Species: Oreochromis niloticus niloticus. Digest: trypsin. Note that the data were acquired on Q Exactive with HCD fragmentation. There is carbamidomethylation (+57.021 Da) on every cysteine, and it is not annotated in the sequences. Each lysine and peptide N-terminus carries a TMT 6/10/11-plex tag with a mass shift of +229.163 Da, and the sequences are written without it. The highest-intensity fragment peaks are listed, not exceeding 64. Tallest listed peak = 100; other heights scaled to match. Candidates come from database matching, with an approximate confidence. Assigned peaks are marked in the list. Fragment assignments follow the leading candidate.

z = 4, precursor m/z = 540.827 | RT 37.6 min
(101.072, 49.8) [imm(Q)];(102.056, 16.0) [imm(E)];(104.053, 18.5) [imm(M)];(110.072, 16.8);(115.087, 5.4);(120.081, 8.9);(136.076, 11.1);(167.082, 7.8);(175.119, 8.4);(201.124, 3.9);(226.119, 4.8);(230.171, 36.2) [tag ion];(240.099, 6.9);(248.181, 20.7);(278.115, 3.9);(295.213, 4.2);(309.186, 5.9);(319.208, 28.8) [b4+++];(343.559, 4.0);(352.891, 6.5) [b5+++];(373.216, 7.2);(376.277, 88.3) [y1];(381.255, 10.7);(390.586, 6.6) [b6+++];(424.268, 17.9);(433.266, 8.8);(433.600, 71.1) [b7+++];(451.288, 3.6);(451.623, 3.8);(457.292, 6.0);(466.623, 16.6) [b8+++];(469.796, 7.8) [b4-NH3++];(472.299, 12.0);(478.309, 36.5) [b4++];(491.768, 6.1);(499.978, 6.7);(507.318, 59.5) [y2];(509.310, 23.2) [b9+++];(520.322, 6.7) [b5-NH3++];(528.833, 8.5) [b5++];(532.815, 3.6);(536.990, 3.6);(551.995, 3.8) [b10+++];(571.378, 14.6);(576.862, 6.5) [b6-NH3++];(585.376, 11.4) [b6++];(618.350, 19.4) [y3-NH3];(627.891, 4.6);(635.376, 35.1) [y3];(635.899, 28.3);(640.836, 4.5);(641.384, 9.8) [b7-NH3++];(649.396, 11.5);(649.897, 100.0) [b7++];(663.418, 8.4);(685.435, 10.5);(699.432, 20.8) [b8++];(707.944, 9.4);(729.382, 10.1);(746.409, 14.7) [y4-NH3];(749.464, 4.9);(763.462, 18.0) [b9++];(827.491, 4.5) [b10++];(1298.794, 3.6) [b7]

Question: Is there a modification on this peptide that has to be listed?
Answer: No modification to report.

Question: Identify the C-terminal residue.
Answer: The residue is lysine (K).

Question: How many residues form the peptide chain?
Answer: The peptide is 12 residues long.

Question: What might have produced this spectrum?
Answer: {"RKPDTIEVQQMK": "99%"}

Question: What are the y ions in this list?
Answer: y1, y2 and y3.

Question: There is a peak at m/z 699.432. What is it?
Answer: m/z 699.432: b8++, the first 8 residues (RKPDTIEV), charge 2+.

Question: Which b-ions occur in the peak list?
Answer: b4, b5, b6, b7, b8, b9 and b10.

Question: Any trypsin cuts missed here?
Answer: 1 in total, after R1.